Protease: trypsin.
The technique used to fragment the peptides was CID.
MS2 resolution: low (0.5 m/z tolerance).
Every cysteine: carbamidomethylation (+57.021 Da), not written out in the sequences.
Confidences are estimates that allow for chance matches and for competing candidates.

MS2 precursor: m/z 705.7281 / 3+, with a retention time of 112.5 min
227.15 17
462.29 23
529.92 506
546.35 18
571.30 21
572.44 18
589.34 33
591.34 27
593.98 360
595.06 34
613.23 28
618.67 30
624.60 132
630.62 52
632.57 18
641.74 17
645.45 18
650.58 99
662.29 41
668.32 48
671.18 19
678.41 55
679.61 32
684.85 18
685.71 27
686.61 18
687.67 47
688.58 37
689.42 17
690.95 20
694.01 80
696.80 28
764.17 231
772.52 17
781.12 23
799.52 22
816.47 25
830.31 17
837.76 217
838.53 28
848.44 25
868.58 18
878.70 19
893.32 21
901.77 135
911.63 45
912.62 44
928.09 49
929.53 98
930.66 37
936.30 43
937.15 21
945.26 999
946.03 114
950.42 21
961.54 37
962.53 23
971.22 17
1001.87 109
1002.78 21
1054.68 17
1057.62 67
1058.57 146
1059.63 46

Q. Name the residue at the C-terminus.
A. Arginine, written R.

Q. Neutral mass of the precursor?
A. By the relation M = (m/z − 1.00728) × 3, M is 2114.162 Da.

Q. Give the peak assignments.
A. 462.29 = y4+, 591.34 = y5+ +E, 678.41 = y6+ +S, 961.54 = y9+ +PSV, 1058.57 = y10+ +P, 529.92 = y10++, 593.98 = y11++ +K, 650.58 = y12++ +I, 764.17 = y14++ +LN, 837.76 = y15++ +F, 901.77 = y16++ +Q, 945.26 = y17++ +S, 1001.87 = y18++ +L, 589.34 = b5+, 816.47 = b7+ +LN, 929.53 = b8+ +I, 1057.62 = b9+ +K, 571.30 = b5-H2O+, 799.52 = b7-NH3+, 911.63 = b8-H2O+, 679.61 = y6+ 13C, 930.66 = b8+ 13C, 962.53 = y9+ 13C, 1059.63 = y10+ 13C

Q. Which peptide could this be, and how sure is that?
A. ILSQFLNIKPPSVSEMVGR
Assignment confidence: confident

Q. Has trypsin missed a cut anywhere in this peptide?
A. None present.

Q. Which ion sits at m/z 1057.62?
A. The ion b9+ gives the peak at m/z 1057.62; it corresponds to the first 9 residues (ILSQFLNIK), charge 1+.

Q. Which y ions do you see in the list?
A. y4, y5, y6, y9, y10, y11, y12, y14, y15, y16, y17 and y18.

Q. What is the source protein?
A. Manganese transport regulator (feoA, A0A0H3K6K5), residues 27 to 45.